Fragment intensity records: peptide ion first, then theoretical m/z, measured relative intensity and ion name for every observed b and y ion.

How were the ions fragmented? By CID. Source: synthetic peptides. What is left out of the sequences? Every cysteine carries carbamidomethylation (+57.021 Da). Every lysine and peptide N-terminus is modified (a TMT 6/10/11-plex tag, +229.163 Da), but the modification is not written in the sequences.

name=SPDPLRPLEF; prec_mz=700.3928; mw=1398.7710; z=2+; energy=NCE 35
        m/z INTENSITY %  Annotation
    317.202           7          b1
    448.264           3        b6++
    496.790           3        b7++
    505.266           2          y4
    529.282          92          b3
    553.332           3        b8++
    617.853          15        b9++
    626.335           9          b4
    739.419           1          b5
    871.504         100          y7
    895.520           1          b6
   1083.583           8          y9
END

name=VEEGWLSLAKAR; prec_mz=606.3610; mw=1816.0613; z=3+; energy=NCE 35
        m/z INTENSITY %  Annotation
    175.119           1          y1
    329.239           4          b1
    394.271           2        y5++
    437.787           4        y6++
    458.281           7          b2
    494.329           4        y7++
    587.324          12          b3
    615.880          10        y9++
    644.345          11          b4
    674.451           6          y4
    680.401          14       y10++
    744.922          22       y11++
    786.464          14       b10++
    787.535           5          y5
    821.982          22       b11++
    830.425         100          b5
    874.567           9          y6
    943.509           4          b6
    987.651           3          y7
   1030.541           3          b7
END

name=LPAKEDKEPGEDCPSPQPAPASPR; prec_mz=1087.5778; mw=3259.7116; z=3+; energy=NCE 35
        m/z INTENSITY %  Annotation
    343.254           6          b1
    511.344           1          b3
    527.294           5          y5
    556.839           9        b6++
    695.383          13          y7
    735.468           2        b7++
    799.990          41        b8++
    823.442           2          y8
    831.881           5       y16++
    868.602           2          b4
    877.027           2       b10++
    920.495          10          y9
    941.548          12       b11++
    997.645           5          b5
    999.062         100       b12++
   1007.527           3         y10
   1075.031          17       y18++
   1079.077           3       b13++
   1104.580          10         y11
   1112.672          26          b6
   1127.603           2       b14++
   1132.544           6       y19++
   1171.119           7       b15++
   1197.066           2       y20++
   1264.610          43         y12
   1283.675          15       b17++
   1332.201           1       b18++
   1367.720          14       b19++
   1375.695           4       y21++
   1379.637           5         y13
   1451.765           5       b21++
   1459.740          45       y23++
   1469.929           1          b7
   1495.281           4       b22++
   1508.680           1         y14
   1543.807           9       b23++
   1598.972           5          b8
   1662.754          20         y16
   1791.797           1         y17
END

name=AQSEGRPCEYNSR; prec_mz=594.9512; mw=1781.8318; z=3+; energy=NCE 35
        m/z INTENSITY %  Annotation
    175.119           1          y1
    301.207           2          b1
    376.194           1          y3
    429.735          23        b6++
    463.195          14        y7++
    516.298           6          b3
    539.257           9          y4
    558.277           2        b8++
    569.757         100        y9++
    622.798          16        b9++
    634.278           1       y10++
    645.341          40          b4
    668.300           4          y5
    677.794           4       y11++
    702.362           3          b5
    704.330           8       b10++
    741.823           5       y12++
    761.351          17       b11++
    804.867          11       b12++
    828.331           3          y6
    925.383          20          y7
END